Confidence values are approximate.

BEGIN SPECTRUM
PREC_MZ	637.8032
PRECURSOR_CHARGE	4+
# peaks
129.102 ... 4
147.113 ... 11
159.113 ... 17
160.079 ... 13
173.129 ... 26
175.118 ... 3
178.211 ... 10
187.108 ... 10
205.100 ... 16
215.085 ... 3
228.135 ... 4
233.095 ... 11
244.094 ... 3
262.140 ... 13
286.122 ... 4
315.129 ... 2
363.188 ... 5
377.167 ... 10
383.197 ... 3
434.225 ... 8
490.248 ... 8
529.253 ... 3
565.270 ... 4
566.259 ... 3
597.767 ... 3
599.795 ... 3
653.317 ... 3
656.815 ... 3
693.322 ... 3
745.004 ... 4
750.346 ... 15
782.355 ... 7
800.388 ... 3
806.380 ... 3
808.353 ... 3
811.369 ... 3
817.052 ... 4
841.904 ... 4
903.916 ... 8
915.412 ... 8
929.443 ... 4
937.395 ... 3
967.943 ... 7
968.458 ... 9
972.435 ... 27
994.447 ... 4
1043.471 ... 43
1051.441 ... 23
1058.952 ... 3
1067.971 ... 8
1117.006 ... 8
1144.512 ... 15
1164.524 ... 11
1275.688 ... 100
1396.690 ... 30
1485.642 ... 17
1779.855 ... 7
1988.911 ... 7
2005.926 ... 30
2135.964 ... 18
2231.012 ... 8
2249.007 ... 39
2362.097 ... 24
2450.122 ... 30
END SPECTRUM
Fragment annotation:
* 147.113 = y1 +K
* 262.140 = y2 +D
* 363.188 = y3 +T
* 434.225 = y4 +A
* 565.270 = y5 +M
* 693.322 = y6 +Q
* 808.353 = y7 +D
* 937.395 = y8 +E
* 1051.441 = y9 +N
* 1164.524 = y10 +L
* 903.916 = y14^2
* 967.943 = y15^2 +Q
* 2005.926 = y16 +A
* 2249.007 = y18 +NE
* 750.346 = y18^3
* 2362.097 = y19 +L
* 817.052 = y20^3 +S
* 187.108 = b2 +VS
* 129.102 = y1-H2O
* 1485.642 = y12-H2O
* 1988.911 = y16-NH3
* 2231.012 = y18-H2O
* 159.113 = a2
* 315.129 = int(NEA)
Call: VSLNEAQFRW(+15.99)HLNEDQMATDK, fair, 75% or VSLNEAQFRWH(+15.99)LNEDQMATDK, speculative, 20%
The site of the modification is ambiguous.
Protein match: Transaldolase (LOC113508324, A0A7E5X3X2)
Location: 286-306
Measured neutral mass: 2547.184 Da

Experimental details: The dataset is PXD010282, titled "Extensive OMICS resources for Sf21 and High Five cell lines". Species in the dataset: Spodoptera frugiperda and Trichoplusia ni. The sample: strain: High Five; material: cells; extract: tryptic peptides, high pH reversed-phase prefractionated; method: MaxQuant Andromeda peak list, HCD FTMS. Proteolysis was carried out with trypsin. Note that fragments of known charge are reported as if singly charged.